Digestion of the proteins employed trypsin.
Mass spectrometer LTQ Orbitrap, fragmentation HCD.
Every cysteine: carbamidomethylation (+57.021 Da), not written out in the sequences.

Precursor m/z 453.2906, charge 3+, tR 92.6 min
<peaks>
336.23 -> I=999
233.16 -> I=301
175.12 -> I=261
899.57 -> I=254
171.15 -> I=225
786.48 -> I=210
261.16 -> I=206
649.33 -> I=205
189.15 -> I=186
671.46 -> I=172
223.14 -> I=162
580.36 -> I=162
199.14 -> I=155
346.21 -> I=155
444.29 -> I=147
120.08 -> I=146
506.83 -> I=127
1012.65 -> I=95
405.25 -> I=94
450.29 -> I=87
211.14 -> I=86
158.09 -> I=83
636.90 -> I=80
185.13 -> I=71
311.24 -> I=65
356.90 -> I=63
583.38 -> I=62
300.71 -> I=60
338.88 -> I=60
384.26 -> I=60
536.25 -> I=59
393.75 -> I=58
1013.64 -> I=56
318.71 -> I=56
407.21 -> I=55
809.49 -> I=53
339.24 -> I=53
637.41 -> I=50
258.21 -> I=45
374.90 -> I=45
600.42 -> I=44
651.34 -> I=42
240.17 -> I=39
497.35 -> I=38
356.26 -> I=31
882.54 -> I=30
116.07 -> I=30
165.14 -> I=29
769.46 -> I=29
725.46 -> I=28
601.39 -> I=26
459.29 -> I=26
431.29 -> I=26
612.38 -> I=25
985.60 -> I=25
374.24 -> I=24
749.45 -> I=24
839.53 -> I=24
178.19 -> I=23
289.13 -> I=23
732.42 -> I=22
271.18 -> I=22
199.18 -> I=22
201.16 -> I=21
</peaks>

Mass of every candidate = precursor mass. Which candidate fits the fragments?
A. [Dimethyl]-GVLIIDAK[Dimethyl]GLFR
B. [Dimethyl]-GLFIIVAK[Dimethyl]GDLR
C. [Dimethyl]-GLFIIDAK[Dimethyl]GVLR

C
Matched fragment ions of the b and y series: 3 for A, 13 for B and 17 for C.

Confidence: 0.90
Fragment ions:
175.12	y1
444.29	y4
600.42	y5
300.71	y5++
671.46	y6
336.23	y6++
786.48	y7
393.75	y7++
899.57	y8
450.29	y8++
1012.65	y9
506.83	y9++
580.36	y10++
636.90	y11++
199.14	b2
346.21	b3
459.29	b4
158.09	y1-NH3
271.18	y2-NH3
769.46	y7-NH3
882.54	y8-NH3
171.15	a2
233.16	internal-LF-CO
261.16	internal-LF
374.24	internal-LFI
384.26	internal-AK[Dimethyl]GV
120.08	imm(F)